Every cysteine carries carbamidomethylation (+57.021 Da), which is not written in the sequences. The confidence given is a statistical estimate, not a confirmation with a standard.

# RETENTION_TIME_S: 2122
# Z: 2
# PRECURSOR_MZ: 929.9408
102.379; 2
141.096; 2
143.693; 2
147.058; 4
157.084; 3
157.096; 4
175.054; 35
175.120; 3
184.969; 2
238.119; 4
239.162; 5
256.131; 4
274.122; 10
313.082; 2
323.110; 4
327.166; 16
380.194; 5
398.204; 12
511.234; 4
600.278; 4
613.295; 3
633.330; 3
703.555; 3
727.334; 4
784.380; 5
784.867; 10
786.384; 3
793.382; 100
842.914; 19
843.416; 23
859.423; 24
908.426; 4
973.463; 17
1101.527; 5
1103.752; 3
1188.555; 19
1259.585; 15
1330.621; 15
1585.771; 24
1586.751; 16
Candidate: (+43.01)-MVPSAAASQNPESEKRN
Match probability: 99%
PTMs: carbamylation on the N-terminus
Elemental formula: C74H123N25O29S
Calculated monoisotopic mass: 1857.8639 Da
Matched intensity: 84%
Order not fixed by the main ion series: P3-A5, P11-E12, S13-N17
Ions assigned:
* 147.058 = a1
* 175.054 = b1
* 238.119 = int. PSA-H2O
* 256.131 = int. PSA
* 274.122 = b2
* 327.166 = int. PSAA
* 398.204 = int. PSAAA
* 511.234 = b5-H2O
* 600.278 = b6
* 633.330 = y5
* 784.380 = y15-H2O²⁺
* 784.867 = y15-NH3²⁺
* 793.382 = y15²⁺
* 842.914 = y16²⁺
* 843.416 = y16²⁺+i
* 859.423 = y7
* 973.463 = y8
* 1101.527 = y9
* 1188.555 = y10
* 1259.585 = y11
* 1330.621 = y12
* 1585.771 = y15

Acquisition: The sample was prepared from Homo sapiens. Method used for fragmentation: HCD.